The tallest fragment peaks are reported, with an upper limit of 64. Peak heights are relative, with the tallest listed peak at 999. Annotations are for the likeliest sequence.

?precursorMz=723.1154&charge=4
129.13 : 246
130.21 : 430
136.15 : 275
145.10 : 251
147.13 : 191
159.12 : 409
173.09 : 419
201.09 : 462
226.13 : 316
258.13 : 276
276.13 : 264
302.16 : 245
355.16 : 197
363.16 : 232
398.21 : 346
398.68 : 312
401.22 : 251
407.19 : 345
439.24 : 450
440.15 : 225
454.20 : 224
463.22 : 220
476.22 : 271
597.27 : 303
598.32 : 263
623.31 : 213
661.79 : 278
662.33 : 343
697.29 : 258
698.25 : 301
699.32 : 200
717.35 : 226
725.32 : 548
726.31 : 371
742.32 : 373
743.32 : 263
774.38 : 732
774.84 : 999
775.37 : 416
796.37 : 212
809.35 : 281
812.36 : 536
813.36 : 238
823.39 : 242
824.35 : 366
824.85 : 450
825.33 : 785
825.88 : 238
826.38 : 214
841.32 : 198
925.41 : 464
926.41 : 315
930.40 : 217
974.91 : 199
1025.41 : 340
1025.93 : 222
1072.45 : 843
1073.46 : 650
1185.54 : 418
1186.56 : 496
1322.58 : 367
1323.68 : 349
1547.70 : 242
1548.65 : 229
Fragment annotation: 774.84 [y13²⁺]; 1072.45 [y9]; 825.33 [y14²⁺]; 1073.46 [y9 iso1]; 812.36 [y7]; 925.41 [y8]; 439.24 [y3]; 1185.54 [y10]; 159.12 [Imm-W]; 742.32 [b6]; 1322.58 [y11]; 1025.41 [y18²⁺]; 926.41 [y8 iso1]; 597.27 [y5]; 698.25 [y6]; 661.79 [y11²⁺]; 258.13 [y2-H2O]; 136.15 [Imm-Y]; 276.13 [y2]; 129.13 [y1-H2O]; 1547.70 [y13]; 823.39 [b7-H2O]; 813.36 [y7 iso1]; 1548.65 [y13 iso1]; 463.22 [y8²⁺]; 930.40 [y16-NH3²⁺ or y16-H2O²⁺]; 974.91 [y17²⁺]; 841.32 [b7]; 355.16 [b3-NH3]; 147.13 [y1]
Best candidate: QDKPSWVTAEVTPQHLFLNTSAYEK (secure)
Modifications: none
Precursor error: -0.7 ppm
Intensity explained: 50%
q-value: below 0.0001
From protein: Dihydroorotase, multifunctional complex type (Tery_2177, Q113B6)
Protein's organism: Trichodesmium erythraeum
Observed mass: 2888.432 Da

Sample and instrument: The sample under study is from Trichodesmium erythraeum IMS101. Conditions of this sample: strain: IMS101. Enzyme: trypsin. Data were collected on Orbitrap Fusion. The fragment scans are low resolution (about ±0.5 m/z).